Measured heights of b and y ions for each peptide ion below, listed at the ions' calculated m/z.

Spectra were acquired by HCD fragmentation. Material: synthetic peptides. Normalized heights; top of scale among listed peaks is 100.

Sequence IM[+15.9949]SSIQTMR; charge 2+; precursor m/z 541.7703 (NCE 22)
822.41 <100%> <y7>
261.13 <30%> <b2>
485.23 <27%> <y8^2+>
535.27 <13%> <y4>
735.38 <12%> <y6>
648.35 <10%> <y5>
969.45 <9%> <y8>
407.21 <7%> <y3>
348.16 <7%> <b3>
175.12 <5%> <y1>
435.19 <3%> <b4>
548.27 <2%> <b5>
676.33 <2%> <b6>
306.16 <2%> <y2>

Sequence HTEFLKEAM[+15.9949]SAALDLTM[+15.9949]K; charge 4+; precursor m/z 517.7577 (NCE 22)
666.82 <100%> <b12^2+>
623.31 <85%> <y5>
807.43 <68%> <y7>
595.78 <65%> <b10^2+>
631.30 <40%> <b11^2+>
736.39 <36%> <y6>
508.28 <35%> <y4>
780.87 <29%> <b14^2+>
395.20 <28%> <y3>
368.70 <26%> <y6^2+>
421.20 <23%> <b11^3+>
552.26 <21%> <b9^2+>
628.31 <18%> <b5>
397.52 <9%> <b10^3+>
444.88 <7%> <b12^3+>
404.22 <7%> <y7^2+>
147.11 <4%> <y1>

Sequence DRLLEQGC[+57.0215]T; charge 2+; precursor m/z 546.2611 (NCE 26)
812.43 <100%> <b7>
755.40 <85%> <b6>
627.35 <77%> <b5>
498.30 <72%> <b4>
972.46 <54%> <b8>
120.07 <39%> <y1>
406.72 <39%> <b7^2+>
280.10 <37%> <y2>
465.18 <22%> <y4>
337.12 <16%> <y3>
378.21 <16%> <b6^2+>
486.73 <14%> <b8^2+>
272.14 <12%> <b2>
594.22 <11%> <y5>
385.22 <10%> <b3>
820.39 <4%> <y7>
707.30 <3%> <y6>
314.18 <1%> <b5^2+>

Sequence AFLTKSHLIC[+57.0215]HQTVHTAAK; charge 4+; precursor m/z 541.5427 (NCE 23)
649.34 <100%> <b17^3+>
649.02 <94%> <y17^3+>
611.32 <36%> <y16^3+>
219.11 <18%> <b2>
698.04 <9%> <y18^3+>
534.94 <9%> <y14^3+>
513.27 <8%> <b13^3+>
576.78 <8%> <y10^2+>
479.59 <7%> <b12^3+>
633.32 <7%> <y11^2+>
577.64 <5%> <y15^3+>
527.29 <5%> <y5>
496.77 <4%> <y9^2+>
689.87 <4%> <y12^2+>
393.22 <4%> <b7^2+>
727.41 <4%> <y7>
147.11 <4%> <y1>
460.25 <3%> <y12^3+>
332.20 <3%> <b3>
654.85 <3%> <b11^2+>
673.02 <2%> <b18^3+>
591.98 <2%> <b15^3+>
785.43 <2%> <b7>
428.24 <1%> <y8^2+>
264.15 <1%> <y5^2+>
390.23 <1%> <y4>
506.30 <1%> <b9^2+>
218.15 <1%> <y2>